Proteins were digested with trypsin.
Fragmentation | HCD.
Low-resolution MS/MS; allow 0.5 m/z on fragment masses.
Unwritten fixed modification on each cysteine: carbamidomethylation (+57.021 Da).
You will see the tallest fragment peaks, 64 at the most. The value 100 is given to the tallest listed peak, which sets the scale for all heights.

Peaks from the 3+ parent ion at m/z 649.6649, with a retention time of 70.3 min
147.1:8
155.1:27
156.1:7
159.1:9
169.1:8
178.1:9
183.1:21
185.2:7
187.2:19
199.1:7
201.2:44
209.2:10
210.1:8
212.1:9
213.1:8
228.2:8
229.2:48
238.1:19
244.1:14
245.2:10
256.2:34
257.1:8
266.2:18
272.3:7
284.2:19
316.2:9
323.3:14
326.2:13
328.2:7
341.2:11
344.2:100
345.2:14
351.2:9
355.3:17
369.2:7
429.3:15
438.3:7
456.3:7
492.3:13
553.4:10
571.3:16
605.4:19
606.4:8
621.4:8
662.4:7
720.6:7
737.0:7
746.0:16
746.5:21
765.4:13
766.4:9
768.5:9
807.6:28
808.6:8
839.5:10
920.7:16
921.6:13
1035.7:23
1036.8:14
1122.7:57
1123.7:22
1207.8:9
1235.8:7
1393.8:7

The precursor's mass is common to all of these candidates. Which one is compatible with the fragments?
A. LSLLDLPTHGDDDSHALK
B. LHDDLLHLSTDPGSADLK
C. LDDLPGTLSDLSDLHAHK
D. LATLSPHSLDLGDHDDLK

C, sequence LDDLPGTLSDLSDLHAHK. Series b and y, matched ions: 3 for A, 3 for B, 16 for C and 8 for D.

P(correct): 99%
Assignments: y1 147.1; y2 284.2; y3 355.3; y3++ 178.1; y4 492.3; y5 605.4; y6 720.6; y7 807.6; y8 920.7; y9 1035.7; y10 1122.7; y11 1235.8; y13 1393.8; y14++ 746.0; b2 229.2; b3 344.2; y2-H2O 266.2; y14-H2O++ 737.0; b3-H2O 326.2; a2 201.2; a3 316.2; a4 429.3; y5 iso1 606.4; y7 iso1 808.6; y9 iso1 1036.8; y10 iso1 1123.7